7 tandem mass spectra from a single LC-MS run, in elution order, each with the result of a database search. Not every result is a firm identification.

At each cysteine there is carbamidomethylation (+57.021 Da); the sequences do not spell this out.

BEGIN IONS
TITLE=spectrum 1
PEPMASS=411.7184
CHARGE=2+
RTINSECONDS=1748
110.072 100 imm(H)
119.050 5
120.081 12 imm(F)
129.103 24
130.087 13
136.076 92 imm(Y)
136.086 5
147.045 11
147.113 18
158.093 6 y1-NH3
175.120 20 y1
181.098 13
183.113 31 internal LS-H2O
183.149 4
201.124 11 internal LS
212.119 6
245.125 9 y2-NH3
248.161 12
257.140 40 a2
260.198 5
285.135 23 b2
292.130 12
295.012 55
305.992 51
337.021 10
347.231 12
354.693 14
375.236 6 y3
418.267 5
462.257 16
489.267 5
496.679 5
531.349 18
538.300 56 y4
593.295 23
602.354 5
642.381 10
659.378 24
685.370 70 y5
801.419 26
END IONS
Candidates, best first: {"HFYLSR": "95%"}
Error: +4.6 ppm; Source protein: E3 ubiquitin-protein ligase TRIM65 (TRIM65, Q6PJ69); Species: Homo sapiens

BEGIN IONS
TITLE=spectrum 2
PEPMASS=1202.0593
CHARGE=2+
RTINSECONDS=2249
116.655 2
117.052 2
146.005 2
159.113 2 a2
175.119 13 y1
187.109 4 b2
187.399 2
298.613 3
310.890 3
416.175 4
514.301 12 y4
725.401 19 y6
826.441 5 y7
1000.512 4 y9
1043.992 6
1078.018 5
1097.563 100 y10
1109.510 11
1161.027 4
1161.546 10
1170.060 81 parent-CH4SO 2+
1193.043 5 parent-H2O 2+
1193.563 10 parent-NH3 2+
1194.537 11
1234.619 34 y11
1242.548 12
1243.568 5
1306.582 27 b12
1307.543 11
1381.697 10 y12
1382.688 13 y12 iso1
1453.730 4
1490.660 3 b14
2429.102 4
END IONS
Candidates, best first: {"SVMTGEQM(ox)AAFHPSSTPNPLER": "60%", "SVM(ox)TGEQMAAFHPSSTPNPLER": "30%"}
Source protein: Rho GTPase-activating protein 25 (ARHGAP25, P42331); Species: Homo sapiens

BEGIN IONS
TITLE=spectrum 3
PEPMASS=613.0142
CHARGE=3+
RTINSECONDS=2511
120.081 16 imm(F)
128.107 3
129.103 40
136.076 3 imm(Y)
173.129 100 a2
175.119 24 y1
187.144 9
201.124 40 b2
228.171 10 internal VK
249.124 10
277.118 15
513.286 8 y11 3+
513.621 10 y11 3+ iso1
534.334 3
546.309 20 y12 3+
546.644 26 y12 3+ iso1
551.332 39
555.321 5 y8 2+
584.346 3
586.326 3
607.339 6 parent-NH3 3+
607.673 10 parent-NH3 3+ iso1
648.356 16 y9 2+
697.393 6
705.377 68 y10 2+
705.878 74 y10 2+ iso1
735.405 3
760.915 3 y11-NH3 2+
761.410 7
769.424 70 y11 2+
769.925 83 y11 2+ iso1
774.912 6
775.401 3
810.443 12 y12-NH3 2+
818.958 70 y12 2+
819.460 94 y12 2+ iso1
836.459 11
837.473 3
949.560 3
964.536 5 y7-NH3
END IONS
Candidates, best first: {"SIVKNWQQRYFVLR": "99%"}
Error: +2.7 ppm; Source protein: Rho GTPase-activating protein 25 (ARHGAP25, P42331); Species: Homo sapiens

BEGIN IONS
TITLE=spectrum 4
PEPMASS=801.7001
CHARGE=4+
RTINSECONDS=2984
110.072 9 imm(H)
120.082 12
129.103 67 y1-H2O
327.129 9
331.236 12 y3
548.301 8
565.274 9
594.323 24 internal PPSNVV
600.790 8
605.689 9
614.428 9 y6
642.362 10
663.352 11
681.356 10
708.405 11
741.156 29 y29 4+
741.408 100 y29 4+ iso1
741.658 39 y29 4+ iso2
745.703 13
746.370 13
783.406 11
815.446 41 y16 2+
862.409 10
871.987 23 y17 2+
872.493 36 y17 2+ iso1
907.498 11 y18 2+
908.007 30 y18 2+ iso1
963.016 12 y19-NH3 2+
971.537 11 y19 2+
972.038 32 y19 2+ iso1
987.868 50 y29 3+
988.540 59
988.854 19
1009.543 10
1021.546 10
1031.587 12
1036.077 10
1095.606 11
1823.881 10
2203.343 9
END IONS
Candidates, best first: {"LKPPSNVVSPLEQALSQHGAHGNNLIAVLAK with an M+1 precursor": "60%"}

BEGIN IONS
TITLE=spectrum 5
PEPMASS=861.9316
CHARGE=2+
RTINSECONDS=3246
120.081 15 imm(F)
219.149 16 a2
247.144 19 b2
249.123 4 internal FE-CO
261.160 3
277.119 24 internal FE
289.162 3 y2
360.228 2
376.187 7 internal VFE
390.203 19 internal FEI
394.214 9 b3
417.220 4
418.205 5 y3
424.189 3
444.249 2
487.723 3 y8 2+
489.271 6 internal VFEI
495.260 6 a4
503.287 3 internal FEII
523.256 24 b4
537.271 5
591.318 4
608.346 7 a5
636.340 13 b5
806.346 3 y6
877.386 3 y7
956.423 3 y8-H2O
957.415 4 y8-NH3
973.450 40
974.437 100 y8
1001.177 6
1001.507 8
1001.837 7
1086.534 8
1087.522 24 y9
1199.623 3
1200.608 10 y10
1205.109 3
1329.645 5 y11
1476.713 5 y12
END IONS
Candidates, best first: {"FVFEIIPASWDQ(deam)NR": "95%"}
Error: +4.2 ppm; Source protein: Rho GTPase-activating protein 25 (ARHGAP25, P42331); Species: Homo sapiens

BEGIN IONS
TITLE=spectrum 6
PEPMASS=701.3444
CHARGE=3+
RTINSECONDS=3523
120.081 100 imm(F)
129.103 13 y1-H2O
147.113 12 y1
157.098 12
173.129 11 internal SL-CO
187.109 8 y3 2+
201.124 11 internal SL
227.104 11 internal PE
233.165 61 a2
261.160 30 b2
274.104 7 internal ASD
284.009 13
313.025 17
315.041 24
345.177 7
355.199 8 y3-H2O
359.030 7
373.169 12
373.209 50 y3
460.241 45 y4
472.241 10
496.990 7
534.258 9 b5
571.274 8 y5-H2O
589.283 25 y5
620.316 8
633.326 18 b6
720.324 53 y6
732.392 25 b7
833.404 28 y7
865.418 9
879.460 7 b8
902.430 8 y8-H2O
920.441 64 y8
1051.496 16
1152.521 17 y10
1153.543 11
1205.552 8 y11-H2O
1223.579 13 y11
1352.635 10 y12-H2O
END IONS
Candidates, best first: {"FLASDVVFATMSLMESPEK": "99%"}
Error: +0.1 ppm; Source protein: Cell division control protein 45 homolog (CDC45, O75419); Species: Homo sapiens

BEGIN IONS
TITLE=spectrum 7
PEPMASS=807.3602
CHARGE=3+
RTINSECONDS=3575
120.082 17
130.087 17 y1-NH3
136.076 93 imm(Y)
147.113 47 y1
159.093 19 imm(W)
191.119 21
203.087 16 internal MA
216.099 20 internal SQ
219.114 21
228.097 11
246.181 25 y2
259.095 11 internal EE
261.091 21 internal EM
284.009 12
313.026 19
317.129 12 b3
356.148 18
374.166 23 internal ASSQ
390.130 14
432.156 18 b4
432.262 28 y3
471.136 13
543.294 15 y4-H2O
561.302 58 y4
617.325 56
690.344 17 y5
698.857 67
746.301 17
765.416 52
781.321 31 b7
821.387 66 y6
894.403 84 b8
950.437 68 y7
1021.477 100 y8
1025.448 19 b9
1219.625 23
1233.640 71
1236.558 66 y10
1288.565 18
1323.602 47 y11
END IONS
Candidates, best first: {"MGQDSYVLMASSQAEMEEWVK with an M+1 precursor": "90%"}
Source protein: Rho GTPase-activating protein 25 (ARHGAP25, P42331); Species: Homo sapiens

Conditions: The sample analysed here came from Homo sapiens. The enzyme used for digestion was trypsin. Which fragmentation method? HCD.